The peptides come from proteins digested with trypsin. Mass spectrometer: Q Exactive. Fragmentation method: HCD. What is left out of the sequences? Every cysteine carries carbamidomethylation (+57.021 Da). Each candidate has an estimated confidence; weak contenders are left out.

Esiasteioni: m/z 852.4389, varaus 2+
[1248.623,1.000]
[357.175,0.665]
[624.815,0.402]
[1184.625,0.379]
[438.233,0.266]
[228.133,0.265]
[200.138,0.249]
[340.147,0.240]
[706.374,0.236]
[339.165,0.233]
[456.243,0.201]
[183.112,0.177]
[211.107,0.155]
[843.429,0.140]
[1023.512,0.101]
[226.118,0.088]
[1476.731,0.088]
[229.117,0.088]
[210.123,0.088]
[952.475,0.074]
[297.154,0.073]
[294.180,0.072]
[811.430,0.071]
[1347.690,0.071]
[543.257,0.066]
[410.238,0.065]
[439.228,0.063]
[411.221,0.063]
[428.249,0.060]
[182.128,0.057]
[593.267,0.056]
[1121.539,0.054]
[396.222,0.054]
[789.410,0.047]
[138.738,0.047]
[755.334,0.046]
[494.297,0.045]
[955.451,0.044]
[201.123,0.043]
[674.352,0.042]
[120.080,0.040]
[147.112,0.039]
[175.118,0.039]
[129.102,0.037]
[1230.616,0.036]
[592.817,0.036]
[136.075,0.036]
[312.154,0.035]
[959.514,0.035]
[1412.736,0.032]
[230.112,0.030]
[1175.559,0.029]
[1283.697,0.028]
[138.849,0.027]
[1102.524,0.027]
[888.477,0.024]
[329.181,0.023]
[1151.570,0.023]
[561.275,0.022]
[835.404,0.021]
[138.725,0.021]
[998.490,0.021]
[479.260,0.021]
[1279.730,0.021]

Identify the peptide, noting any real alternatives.
1. QVEVPQSVMPDTVFK | near certain, 99%

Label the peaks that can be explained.
* 120.080 = imm. F
* 129.102 = y1-H2O
* 147.112 = y1
* 183.112 = int(TV-H2O)
* 200.138 = a2
* 201.123 = int(TV)
* 210.123 = b2-H2O
* 211.107 = b2-NH3
* 226.118 = int(PQ)
* 228.133 = b2
* 229.117 = int(VE)
* 294.180 = y2
* 329.181 = a3
* 339.165 = b3-H2O
* 340.147 = b3-NH3
* 357.175 = b3
* 428.249 = a4
* 438.233 = b4-H2O
* 456.243 = b4
* 494.297 = y4
* 543.257 = int(PQSVM)
* 624.815 = y11++
* 674.352 = y12++
* 706.374 = y6
* 843.429 = precursor-H2O++
* 998.490 = b9
* 1023.512 = y9
* 1151.570 = y10
* 1230.616 = y11-H2O
* 1248.623 = y11
* 1347.690 = y12
* 1476.731 = y13

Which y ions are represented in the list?
y1, y2, y4, y6, y9, y10, y11, y12 and y13.